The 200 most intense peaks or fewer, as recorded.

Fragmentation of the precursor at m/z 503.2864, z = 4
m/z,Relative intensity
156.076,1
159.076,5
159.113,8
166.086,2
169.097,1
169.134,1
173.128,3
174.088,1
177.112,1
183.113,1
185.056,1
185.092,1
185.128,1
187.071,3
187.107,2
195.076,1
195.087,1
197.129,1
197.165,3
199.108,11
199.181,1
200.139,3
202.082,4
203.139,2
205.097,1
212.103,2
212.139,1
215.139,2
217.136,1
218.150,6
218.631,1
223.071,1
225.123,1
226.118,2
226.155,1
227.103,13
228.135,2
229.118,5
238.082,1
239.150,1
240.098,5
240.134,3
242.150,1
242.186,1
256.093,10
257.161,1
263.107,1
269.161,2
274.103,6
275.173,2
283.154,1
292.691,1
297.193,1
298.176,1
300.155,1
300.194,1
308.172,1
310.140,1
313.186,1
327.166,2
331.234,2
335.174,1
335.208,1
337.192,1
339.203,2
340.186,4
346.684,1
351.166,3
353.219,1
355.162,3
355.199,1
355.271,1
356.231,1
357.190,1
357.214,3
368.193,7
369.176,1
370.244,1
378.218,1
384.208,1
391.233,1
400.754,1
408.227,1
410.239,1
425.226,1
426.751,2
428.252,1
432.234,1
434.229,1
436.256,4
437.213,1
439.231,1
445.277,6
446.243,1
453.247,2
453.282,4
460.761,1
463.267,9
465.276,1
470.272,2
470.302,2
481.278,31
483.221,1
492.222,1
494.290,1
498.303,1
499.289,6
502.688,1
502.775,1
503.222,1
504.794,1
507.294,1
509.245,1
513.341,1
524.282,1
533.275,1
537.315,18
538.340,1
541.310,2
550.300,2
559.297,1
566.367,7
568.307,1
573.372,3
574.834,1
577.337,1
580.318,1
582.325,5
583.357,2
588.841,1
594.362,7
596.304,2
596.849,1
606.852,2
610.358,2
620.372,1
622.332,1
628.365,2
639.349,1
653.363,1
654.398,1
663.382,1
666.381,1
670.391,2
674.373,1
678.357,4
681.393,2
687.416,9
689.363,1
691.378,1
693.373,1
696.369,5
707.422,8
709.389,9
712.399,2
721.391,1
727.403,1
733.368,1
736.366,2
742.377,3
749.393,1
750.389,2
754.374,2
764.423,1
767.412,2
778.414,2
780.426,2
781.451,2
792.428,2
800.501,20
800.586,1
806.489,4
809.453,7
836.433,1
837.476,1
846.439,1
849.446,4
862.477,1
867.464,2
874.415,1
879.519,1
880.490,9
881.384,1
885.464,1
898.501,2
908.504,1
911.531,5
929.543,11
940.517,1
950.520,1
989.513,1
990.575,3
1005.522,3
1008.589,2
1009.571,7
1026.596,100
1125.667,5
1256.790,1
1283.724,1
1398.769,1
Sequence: EQKLIDASVPELNKNIAK, 99%
Mass error: +0.4 ppm
Matched intensity: 59%
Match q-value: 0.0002
Protein match: Malate dehydrogenase, mitochondrial (mdh-2, O02640)
Taxon: Caenorhabditis elegans
Specificity: one end was not made by the enzyme
Marked peaks: 218.15 is y(2), 331.23 is y(3), 445.28 is y(4), 573.37 is y(5), 687.42 is y(6), 800.50 is y(7), 400.75 is y(7)++, 929.54 is y(8), 465.28 is y(8)++, 1026.60 is y(9), 1125.67 is y(10), 606.85 is y(11)++, 1283.72 is y(12), 1398.77 is y(13), 499.29 is b(4), 727.40 is b(6), 885.46 is b(8), 200.14 is y(2)-H2O, 428.25 is y(4)-NH3, 670.39 is y(6)-NH3, 911.53 is y(8)-H2O, 1008.59 is y(9)-H2O, 1009.57 is y(9)-NH3, 240.10 is b(2)-H2O, 368.19 is b(3)-H2O, 369.18 is b(3)-NH3, 185.09 is b(3)-NH3++, 481.28 is b(4)-H2O, 594.36 is b(5)-H2O, 298.18 is b(5)-NH3++, 709.39 is b(6)-H2O, 355.20 is b(6)-H2O++, 780.43 is b(7)-H2O, 867.46 is b(8)-H2O, 434.23 is b(8)-H2O++, 653.36 is b(12)-H2O++, 159.08 is internal-AS, 159.11 is internal-SV-CO, 169.10 is internal-SV-H2O, 169.13 is internal-VP-CO, 185.13 is internal-IA, 187.07 is internal-DA, 187.11 is internal-SV, 197.13 is internal-VP, 199.11 is internal-PE-CO, 227.10 is internal-PE, 228.14 is internal-LN, 229.12 is internal-ID, 242.19 is internal-KL, 256.09 is internal-DAS-H2O, 257.16 is internal-QK, 274.10 is internal-DAS, 300.16 is internal-IDA, 340.19 is internal-PEL, 355.27 is internal-KLI, 356.23 is internal-LNK, 357.19 is internal-NKN, 370.24 is internal-QKL, 470.27 is internal-LNKN, 470.30 is internal-KLID, 582.33 is internal-PELNK, 696.37 is internal-PELNKN

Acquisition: Sample: Caenorhabditis elegans. The sample: strain: syp-4::ha(ie29); gfp::cosa-1(meIs8); genotype: HA-tagged SYP-4, GFP-tagged COSA-1; material: meiotic nuclei from germline; time: young adult (48 hours after L1); medium: peptone-enriched nematode growth medium with E. coli OP50; treatment: bait: anti-HA antibody (SYP-4::HA); extract: anti-HA immunoprecipitation, in-gel digestion. Peptides were produced with chymotrypsin as the protease.